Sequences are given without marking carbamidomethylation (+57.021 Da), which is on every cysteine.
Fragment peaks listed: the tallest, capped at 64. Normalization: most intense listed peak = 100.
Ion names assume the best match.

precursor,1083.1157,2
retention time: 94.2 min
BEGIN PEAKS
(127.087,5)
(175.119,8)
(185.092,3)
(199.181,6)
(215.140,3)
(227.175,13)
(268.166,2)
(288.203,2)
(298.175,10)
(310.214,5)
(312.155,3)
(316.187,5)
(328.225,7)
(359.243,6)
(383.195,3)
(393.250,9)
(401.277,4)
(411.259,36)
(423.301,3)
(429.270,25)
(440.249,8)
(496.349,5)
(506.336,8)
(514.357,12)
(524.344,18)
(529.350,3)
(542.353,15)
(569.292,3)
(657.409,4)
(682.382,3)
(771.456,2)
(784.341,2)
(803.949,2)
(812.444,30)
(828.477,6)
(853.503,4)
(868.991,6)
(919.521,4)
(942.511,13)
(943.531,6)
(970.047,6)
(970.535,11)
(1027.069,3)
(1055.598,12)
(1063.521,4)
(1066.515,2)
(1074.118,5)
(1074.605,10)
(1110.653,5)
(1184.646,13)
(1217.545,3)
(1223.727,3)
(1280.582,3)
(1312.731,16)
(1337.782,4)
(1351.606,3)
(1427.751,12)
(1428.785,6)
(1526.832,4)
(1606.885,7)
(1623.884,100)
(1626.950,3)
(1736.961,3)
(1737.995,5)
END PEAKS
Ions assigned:
- y1 +R, 175.119
- y2 +I, 288.203
- y3 +A, 359.243
- y5 +GI, 529.350
- y7 +GA, 657.409
- y8 +N, 771.456
- y9 +G, 828.477
- y10 +N, 942.511
- y11 +I, 1055.598
- y12 +E, 1184.646
- y13 +K, 1312.731
- y14 +D, 1427.751
- y15 +V, 1526.832
- y16 +P, 1623.884
- y16 2+, 812.444
- y17 +L, 1736.961
- y17 2+, 868.991
- y18 2+ +T, 919.521
- y19 2+ +T, 970.047
- b2 +IL, 227.175
- b3 +T, 328.225
- b4 +T, 429.270
- b5 +L, 542.353
- b8 +PVD, 853.503
- b10 +KE, 1110.653
- b11 +I, 1223.727
- b12 +N, 1337.782
- y16-NH3, 1606.885
- b3-H2O, 310.214
- b4-H2O, 411.259
- b5-H2O, 524.344
- a2, 199.181
- a4, 401.277
- a5, 514.357
- precursor-H2O 2+, 1074.118
- precursor-NH3 2+, 1074.605
- int LT, 215.140
- int LTT-H2O, 298.175
- int PVD, 312.155
- int LTT, 316.187
- int PVDK, 440.249
- int PVDKE, 569.292
- int PVDKEI, 682.382
Peptide matches:
1. ILTTLPVDKEINGNGAGIAIR [firm]
PTMs: none
Calculated monoisotopic mass: 2164.2216 Da
Mass error: -2.2 ppm
Share of listed intensity explained: 83%
Bonds covered: 17 of 20
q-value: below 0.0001
Observed mass: 2164.217 Da
Stretches of unproven order: G15-A16, G17-I18

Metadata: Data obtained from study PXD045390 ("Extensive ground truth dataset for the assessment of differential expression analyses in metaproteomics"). Peptides were produced with trypsin as the protease. These are HCD spectra acquired on Orbitrap Exploris 480.